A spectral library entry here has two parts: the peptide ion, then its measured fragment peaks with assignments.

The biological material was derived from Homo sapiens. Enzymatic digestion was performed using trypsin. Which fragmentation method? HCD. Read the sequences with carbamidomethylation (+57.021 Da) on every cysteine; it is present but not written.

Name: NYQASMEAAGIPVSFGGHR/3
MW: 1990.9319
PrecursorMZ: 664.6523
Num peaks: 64
101.07 7 immonium Q
110.07 6 immonium H
112.08 7
115.02 4
120.08 6 immonium F
127.09 4
129.10 5
136.08 17 immonium Y
143.08 2 int(AA)
143.12 2
146.06 2
147.11 3
160.04 10
161.03 3
169.13 17 int(PV-CO)
175.12 12 y1
176.02 5
178.05 84
179.04 58
197.13 9 int(PV)
199.18 2
200.10 4 int(QA)
210.03 20
211.01 15
233.09 4
239.11 3
250.12 24 a2
260.04 15
261.02 3
261.09 3 b2-NH3
272.13 3 int(EAA)
278.11 8 b2
285.19 2
304.08 3
389.15 2 b3-NH3
401.15 3
406.17 10 b3
419.16 2 int(ASME)
419.72 3 y8-H2O^2
426.22 7 y4
428.73 13 y8^2
454.05 3
460.19 2 b4-NH3
477.21 4 b4
529.21 4
547.22 2 b5-NH3
573.29 6 y5
618.25 2
637.33 3
643.29 3 y6-NH3
660.32 23 y6
759.39 7 y7
824.33 2 b7
838.43 4 y8-H2O
839.42 3 y8-NH3
856.44 100 y8
856.54 3
949.38 2 b9-NH3
969.53 4 y9
1006.41 2
1026.55 10 y10
1043.57 2
1097.59 6 y11
1168.63 5 y12
Chance of being right: 99%

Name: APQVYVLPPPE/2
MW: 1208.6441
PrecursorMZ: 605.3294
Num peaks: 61
101.07 27 immonium Q
107.61 2
110.07 3
115.09 11
116.07 2
120.08 8
126.05 27
129.07 2
129.10 2
136.08 11 immonium Y
141.10 3 a2
148.06 2 y1
167.12 9 int(PP-CO)
169.10 2 b2
175.12 3
183.11 2
183.15 3 int(LP-CO)
195.11 16 int(PP)
198.12 7 int(PQ-CO)
211.14 2 int(LP)
213.12 2
226.12 50 int(PQ)
228.13 6 int(QV)
235.14 3 int(VY-CO)
243.14 2
245.11 100 y2
263.14 10 int(VY)
279.14 3 b3-H2O
293.19 2
297.15 12 b3
297.19 4
324.16 2 y3-H2O
325.19 47 int(PQV)
342.17 89 y3
342.21 3
350.98 2
362.21 2 int(VYV)
365.22 2
368.23 7 a4
376.22 2 int(YVL)
389.18 2
389.24 4
391.20 3 int(QVY)
396.22 15 b4
439.22 29 y4
447.26 2
460.26 2
464.28 3
484.94 2
488.25 17 int(PQVY)
531.29 8 a5
559.29 11 b5
587.32 8 int(PQVYV)
613.33 2
630.20 2
630.36 7 a6
658.35 35 b6
700.40 6
726.41 3
743.45 2
771.43 13 b7
Chance of being right: 99%

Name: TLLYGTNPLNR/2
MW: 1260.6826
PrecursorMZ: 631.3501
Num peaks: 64
101.07 5
103.83 2
103.83 2
110.07 1
116.39 1
120.08 2
129.10 1
136.08 18 immonium Y
142.12 2
143.12 3
169.13 1
175.12 12 y1
178.05 2
179.04 1
183.15 2
187.14 100 a2
197.13 2 b2-H2O
199.18 3 int(LL-CO)
210.03 2
211.01 1
215.14 90 b2
221.09 2 int(YG)
227.18 2 int(LL)
249.16 17 int(LY-CO)
255.11 2 int(GTN-H2O)
272.14 3 y2-NH3
273.12 1 int(GTN)
277.15 3 int(LY)
283.20 3
289.16 5 y2
304.08 3
304.13 1 int(YGT-H2O)
310.21 1 b3-H2O
322.14 2 int(YGT)
325.19 3 int(NPL)
328.22 13 b3
334.18 2 int(LYG)
377.20 2 y7-H2O^2
402.25 2 y3
418.18 1
458.74 2 y8-H2O^2
465.25 2
468.25 1
470.04 2
482.27 8 y4-NH3
499.30 27 y4
573.83 1
579.29 1
596.31 4 y5-NH3
613.34 13 y5
714.39 12 y6
718.92 2
719.42 2
753.40 6 y7-H2O
754.39 5 y7-NH3
771.33 1
771.41 81 y7
890.45 2
916.47 5 y8-H2O
917.45 5 y8-NH3
934.48 87 y8
1029.55 3 y9-H2O
1030.54 3 y9-NH3
1047.56 47 y9
Chance of being right: 99%